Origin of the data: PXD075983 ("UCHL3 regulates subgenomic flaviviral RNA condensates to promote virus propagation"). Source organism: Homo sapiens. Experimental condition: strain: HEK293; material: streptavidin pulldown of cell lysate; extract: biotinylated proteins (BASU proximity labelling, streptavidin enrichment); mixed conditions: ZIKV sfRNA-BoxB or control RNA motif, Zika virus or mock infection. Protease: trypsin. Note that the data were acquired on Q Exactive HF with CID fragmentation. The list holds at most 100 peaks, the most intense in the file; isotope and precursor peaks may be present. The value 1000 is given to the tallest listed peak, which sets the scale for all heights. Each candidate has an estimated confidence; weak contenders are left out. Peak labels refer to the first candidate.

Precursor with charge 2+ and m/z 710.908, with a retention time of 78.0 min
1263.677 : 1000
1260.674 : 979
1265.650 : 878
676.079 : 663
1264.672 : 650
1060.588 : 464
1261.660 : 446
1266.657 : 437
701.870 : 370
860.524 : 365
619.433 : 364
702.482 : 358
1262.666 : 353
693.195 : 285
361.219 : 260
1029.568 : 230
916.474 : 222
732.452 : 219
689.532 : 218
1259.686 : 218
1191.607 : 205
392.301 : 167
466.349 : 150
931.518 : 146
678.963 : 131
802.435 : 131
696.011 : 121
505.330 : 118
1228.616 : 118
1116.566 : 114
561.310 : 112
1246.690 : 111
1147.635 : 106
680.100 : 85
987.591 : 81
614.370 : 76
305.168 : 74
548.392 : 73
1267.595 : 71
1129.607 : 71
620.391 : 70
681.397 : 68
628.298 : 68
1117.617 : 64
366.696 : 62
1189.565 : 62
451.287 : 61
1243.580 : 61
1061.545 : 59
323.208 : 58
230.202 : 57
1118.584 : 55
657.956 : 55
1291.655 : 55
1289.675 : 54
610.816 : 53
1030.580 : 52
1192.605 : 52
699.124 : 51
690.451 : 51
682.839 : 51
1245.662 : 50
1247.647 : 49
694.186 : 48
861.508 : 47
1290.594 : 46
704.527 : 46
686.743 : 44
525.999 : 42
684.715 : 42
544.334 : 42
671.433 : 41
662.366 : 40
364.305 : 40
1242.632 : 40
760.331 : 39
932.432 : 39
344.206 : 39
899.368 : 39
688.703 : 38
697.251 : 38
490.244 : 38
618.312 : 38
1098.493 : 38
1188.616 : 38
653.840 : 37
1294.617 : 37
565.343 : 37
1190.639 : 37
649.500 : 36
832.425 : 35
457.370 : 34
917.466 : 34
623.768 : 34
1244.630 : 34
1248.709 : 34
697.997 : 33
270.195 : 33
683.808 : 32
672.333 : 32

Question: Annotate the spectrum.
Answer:
- 1060.59: b7
- 860.52: b5
- 361.22: y3
- 1029.57: y9
- 916.47: y8
- 732.45: b4
- 802.44: y7
- 505.33: b2
- 561.31: y5
- 1246.69: b9
- 1147.64: b8
- 1129.61: b8-H2O
- 1030.58: y9 13C
- 917.47: y8 13C
- 672.33: y6-NH3

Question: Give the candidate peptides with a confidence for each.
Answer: (+304.21)-SLNLQAESVR
Confidence in the match: 0.99

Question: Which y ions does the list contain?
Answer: y3, y5, y7, y8 and y9.

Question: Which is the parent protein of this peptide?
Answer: Tyrosine-protein phosphatase non-receptor type 13 (PTPN13, Q12923), residues 890 to 899.